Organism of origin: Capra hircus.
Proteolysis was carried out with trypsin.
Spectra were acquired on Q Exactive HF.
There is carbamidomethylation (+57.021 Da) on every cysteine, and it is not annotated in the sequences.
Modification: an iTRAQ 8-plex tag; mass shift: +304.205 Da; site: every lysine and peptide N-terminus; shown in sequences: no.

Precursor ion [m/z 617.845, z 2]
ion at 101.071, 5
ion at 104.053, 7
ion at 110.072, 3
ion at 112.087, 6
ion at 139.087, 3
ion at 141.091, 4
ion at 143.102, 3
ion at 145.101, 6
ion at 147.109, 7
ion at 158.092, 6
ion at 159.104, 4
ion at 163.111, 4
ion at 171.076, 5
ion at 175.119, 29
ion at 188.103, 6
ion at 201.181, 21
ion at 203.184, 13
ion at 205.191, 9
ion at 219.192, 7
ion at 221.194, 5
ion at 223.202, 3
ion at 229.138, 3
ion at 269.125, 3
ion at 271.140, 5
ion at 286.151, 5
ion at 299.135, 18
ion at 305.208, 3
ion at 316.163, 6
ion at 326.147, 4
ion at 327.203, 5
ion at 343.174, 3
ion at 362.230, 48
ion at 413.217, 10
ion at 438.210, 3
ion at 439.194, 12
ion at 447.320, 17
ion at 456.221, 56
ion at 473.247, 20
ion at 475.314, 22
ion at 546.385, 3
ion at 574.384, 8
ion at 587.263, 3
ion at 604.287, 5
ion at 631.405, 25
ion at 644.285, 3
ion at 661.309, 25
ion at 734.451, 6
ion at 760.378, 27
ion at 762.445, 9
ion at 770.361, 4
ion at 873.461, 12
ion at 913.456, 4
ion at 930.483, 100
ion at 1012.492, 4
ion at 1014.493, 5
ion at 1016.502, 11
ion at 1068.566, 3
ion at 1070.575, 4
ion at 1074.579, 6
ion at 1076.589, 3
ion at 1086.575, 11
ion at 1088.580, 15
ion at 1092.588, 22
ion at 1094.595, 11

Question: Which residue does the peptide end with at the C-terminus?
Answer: Arginine, R.

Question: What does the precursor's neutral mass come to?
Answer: A neutral mass of 1233.675 Da follows from (m/z − 1.00728) × 2.

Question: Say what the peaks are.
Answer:
| m/z | ion |
|---|---|
| 456.221 | y4-NH3 |
| 362.230 | b1 |
| 175.119 | y1 |
| 760.378 | y7 |
| 631.405 | b4 |
| 661.309 | y6 |
| 475.314 | b2 |
| 473.247 | y4 |
| 299.135 | int. P[Oxidation]GQ |
| 447.320 | a2 |
| 873.461 | y8 |
| 762.445 | b5 |
| 574.384 | b3 |
| 104.053 | imm. M |
| 734.451 | a5 |
| 112.087 | imm. R-NH3 |
| 158.092 | y1-NH3 |
| 286.151 | y2-NH3 |
| 101.071 | imm. Q |
| 604.287 | y5 |
| 171.076 | int. P[Oxidation]G |
| 587.263 | y5-NH3 |
| 644.285 | y6-NH3 |
| 343.174 | y3-NH3 |
| 546.385 | a3 |

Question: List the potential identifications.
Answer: GIVGMP[Oxidation]GQR 0.98

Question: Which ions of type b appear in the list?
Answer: b1, b2, b3, b4 and b5.

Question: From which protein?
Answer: Collagen type V alpha 2 chain (COL5A2, A0A452ECL1), residues 768 to 776 (not unique: other genes encoding it, 5).

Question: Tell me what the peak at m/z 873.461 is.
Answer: The signal at m/z 873.461 is annotated y8: the last 8 residues (IVGMPGQR), charge 1+.

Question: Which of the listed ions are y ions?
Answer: y1, y4, y5, y6, y7 and y8.